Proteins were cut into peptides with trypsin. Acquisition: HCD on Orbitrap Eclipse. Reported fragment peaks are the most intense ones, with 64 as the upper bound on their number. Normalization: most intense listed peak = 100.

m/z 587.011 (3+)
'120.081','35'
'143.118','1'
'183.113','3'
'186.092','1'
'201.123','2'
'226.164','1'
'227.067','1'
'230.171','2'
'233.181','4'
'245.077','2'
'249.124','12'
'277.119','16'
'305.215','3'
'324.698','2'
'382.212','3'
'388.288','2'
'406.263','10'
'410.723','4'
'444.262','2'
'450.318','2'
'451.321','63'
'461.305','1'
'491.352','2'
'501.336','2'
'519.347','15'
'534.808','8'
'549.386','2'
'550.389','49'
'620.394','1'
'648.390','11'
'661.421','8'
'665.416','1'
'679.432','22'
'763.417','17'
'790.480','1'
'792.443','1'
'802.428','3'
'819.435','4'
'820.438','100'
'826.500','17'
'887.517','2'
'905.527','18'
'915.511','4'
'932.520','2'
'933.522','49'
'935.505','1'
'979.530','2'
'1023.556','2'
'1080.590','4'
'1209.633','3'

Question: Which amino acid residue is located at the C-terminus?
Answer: Lysine (K).

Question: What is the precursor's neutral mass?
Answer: With 1.00728 as the proton mass, (m/z − 1.00728) × 3 = 1758.011 Da.

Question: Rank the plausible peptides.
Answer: (tmtpro)-TIEDGIFEVK(tmtpro)
Probability: 99%

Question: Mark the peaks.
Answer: 120.081 = imm F; 226.164 = y1(2+); 227.067 = internal ED-H2O; 245.077 = internal ED; 249.124 = internal FE-CO; 277.119 = internal FE; 305.215 = tag ion; 406.263 = b1; 451.321 = y1; 491.352 = a2; 501.336 = b2-H2O; 519.347 = b2; 550.389 = y2; 620.394 = a3; 648.390 = b3; 661.421 = y3-H2O; 679.432 = y3; 763.417 = b4; 792.443 = a5; 802.428 = b5-H2O; 820.438 = b5; 826.500 = y4; 905.527 = a6; 915.511 = b6-H2O; 933.522 = b6; 1080.590 = b7; 1209.633 = b8

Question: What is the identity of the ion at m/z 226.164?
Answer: You are looking at y1(2+) at m/z 226.164, which corresponds to the last residue (K), charge 2+.

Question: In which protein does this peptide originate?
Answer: Heat shock cognate 71 kDa protein (Hspa8, P63017), residues 211 to 220; number of other genes with the same peptide: 2.

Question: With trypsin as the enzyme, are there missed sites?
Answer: No site was missed.

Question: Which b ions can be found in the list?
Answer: b1, b2, b3, b4, b5, b6, b7 and b8.